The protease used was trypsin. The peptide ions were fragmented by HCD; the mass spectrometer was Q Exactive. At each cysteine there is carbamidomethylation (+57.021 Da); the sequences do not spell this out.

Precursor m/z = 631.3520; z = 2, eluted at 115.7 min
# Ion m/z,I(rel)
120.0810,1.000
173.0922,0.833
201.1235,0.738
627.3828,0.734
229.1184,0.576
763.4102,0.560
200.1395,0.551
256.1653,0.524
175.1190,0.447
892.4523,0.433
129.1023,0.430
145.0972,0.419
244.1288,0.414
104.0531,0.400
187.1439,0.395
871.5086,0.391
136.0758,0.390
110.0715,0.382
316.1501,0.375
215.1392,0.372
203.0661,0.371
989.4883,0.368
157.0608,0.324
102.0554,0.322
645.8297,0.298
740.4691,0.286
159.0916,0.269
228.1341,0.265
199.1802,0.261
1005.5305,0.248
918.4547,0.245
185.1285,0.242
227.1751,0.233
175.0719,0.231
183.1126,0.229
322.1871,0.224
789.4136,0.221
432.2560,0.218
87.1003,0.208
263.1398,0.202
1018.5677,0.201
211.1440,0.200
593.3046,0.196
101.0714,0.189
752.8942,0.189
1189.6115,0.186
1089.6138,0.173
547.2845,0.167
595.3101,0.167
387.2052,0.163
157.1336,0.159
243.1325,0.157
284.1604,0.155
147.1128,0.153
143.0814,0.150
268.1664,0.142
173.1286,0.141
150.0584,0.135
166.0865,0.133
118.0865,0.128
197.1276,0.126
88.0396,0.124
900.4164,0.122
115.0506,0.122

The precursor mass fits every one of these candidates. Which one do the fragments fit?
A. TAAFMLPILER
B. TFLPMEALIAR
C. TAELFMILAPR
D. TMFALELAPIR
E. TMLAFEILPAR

A (TAAFMLPILER). For the b and y ions, the match counts are 8 for A, 1 for B, 3 for C, 1 for D and 1 for E.

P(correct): 99%
Assigned peaks:
* 102.0554 = imm. E
* 104.0531 = imm. M
* 120.0810 = imm. F
* 145.0972 = a2
* 173.0922 = b2
* 175.1190 = y1
* 244.1288 = b3
* 627.3828 = y5
* 740.4691 = y6
* 871.5086 = y7
* 1018.5677 = y8
* 1089.6138 = y9